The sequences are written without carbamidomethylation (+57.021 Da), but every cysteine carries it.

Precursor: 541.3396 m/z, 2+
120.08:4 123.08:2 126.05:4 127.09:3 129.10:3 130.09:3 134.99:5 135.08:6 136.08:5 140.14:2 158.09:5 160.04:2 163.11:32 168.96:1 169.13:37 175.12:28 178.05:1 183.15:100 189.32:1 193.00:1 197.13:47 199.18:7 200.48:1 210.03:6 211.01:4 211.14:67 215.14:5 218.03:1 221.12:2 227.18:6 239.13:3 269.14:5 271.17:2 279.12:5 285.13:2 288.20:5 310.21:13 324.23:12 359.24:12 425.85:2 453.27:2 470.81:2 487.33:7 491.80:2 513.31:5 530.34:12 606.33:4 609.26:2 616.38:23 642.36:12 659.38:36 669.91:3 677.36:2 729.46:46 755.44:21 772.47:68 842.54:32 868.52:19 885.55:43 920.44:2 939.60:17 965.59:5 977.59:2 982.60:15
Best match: VPLLEK(carb)ALR
P(correct): 90%
Mods: carbamylation on K6; Molecular formula: C49H88N14O13; Monoisotopic mass: 1080.6655 Da; Mass error: -0.8 ppm; Intensity explained: 69%; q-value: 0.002; Measured neutral mass: 1080.665 Da; Stretches of unproven order: none
Interpreted peaks: {"y1-NH3": 158.09, "a2": 169.13, "y1": 175.12, "internal PL-CO": 183.15, "b2": 197.13, "internal LL-CO": 199.18, "internal PL": 211.14, "internal LL": 227.18, "y2-NH3": 271.17, "y2": 288.20, "b3": 310.21, "internal PLL": 324.23, "y3": 359.24, "internal PLLE": 453.27, "y8^2": 491.80, "y4-NH3": 513.31, "y4": 530.34, "y5-NH3": 642.36, "y5": 659.38, "y6-NH3": 755.44, "y6": 772.47, "y7-NH3": 868.52, "y7": 885.55, "y8": 982.60}

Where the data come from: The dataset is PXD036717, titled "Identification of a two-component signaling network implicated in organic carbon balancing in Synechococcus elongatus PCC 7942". The material is from Synechococcus elongatus PCC 7942 = FACHB-805. APEX2 proximity labeling with biotin phenol and H2O2, streptavidin enrichment, SDS-PAGE, in-gel trypsin digestion; nanoLC C18 with Easy-nLC 1000, Q Exactive, top-15 DDA with HCD. Conditions of this sample: strain: PCC 7942; material: cells; genotype: sucrose export strain (CscB-SPS); extract: streptavidin-enriched biotinylated proteins; comparison: ManS-APEX2 bait versus parent strain without fusion. Peptides were produced with trypsin as the protease. For these measurements the instrument was Q Exactive. Fragment peaks have been charge-reduced to 1+ wherever their charge could be determined.